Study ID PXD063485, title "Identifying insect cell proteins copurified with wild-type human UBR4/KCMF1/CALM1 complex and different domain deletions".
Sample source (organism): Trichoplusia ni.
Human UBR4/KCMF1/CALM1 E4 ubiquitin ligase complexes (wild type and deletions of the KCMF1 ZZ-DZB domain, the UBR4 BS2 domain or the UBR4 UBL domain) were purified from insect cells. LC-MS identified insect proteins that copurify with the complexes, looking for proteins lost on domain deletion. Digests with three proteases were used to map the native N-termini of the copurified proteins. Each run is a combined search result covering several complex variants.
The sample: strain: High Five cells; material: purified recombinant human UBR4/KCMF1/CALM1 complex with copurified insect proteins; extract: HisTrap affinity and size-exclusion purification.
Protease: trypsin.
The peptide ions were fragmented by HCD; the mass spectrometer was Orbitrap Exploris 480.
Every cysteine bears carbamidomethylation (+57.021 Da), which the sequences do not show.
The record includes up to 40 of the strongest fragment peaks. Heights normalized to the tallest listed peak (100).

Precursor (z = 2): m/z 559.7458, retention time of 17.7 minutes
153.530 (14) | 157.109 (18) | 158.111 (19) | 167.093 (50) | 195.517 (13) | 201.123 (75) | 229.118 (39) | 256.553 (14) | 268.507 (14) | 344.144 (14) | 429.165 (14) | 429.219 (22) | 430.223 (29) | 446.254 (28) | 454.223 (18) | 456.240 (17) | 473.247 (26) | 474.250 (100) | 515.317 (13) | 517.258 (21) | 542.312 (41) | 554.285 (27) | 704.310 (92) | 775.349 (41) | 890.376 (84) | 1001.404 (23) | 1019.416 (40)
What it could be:
- VEDAPDSEEK 0.90
Modified residues: none; Theoretical neutral mass: 1117.4775 Da; Cleavages seen: 4 of 9; Species: Trichoplusia ni; Order taken from the database: P5-K10
Ion assignments:
* 201.123 = a2
* 229.118 = b2
* 344.144 = b3
* 429.165 = internal PDSE
* 704.310 = y6
* 775.349 = y7
* 890.376 = y8
* 1001.404 = y9-H2O
* 1019.416 = y9